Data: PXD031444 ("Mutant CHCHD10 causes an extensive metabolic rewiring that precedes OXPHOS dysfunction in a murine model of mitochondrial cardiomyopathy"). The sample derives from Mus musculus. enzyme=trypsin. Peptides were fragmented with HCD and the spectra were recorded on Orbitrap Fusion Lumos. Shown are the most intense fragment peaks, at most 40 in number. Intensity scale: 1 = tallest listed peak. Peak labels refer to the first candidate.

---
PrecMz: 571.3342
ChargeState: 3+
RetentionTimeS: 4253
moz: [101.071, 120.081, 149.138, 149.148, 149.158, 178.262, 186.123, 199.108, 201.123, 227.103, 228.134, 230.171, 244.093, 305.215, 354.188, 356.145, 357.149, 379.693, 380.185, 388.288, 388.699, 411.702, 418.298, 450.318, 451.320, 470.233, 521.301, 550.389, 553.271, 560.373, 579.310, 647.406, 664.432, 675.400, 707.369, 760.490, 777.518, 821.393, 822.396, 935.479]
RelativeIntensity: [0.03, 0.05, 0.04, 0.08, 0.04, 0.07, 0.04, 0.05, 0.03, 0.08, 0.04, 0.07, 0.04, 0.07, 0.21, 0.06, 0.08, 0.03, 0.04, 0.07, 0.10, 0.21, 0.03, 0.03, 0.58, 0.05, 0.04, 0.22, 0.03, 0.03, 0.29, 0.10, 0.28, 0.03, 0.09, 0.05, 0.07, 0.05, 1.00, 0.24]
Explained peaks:
451.320: y1
550.389: y2
664.432: y3
777.518: y4
579.310: b2
707.369: b3
822.396: b4
935.479: b5
647.406: y3-NH3
760.490: y4-NH3
228.134: int LN
244.093: int QD
101.071: immonium Q
305.215: intact tag
Putative peptide: (tmtpro)-E(-h2o)YQDLLNVK(tmtpro) (confidence 0.85); alternatively none of these (confidence 0.15)
Mods: a TMTpro tag on the N-terminus, dehydration on E1 and a TMTpro tag on K9
Elemental formula: C66[13C]14H128N14[15N]4O22
Intensity explained: 65%
Bond coverage: 7 of 8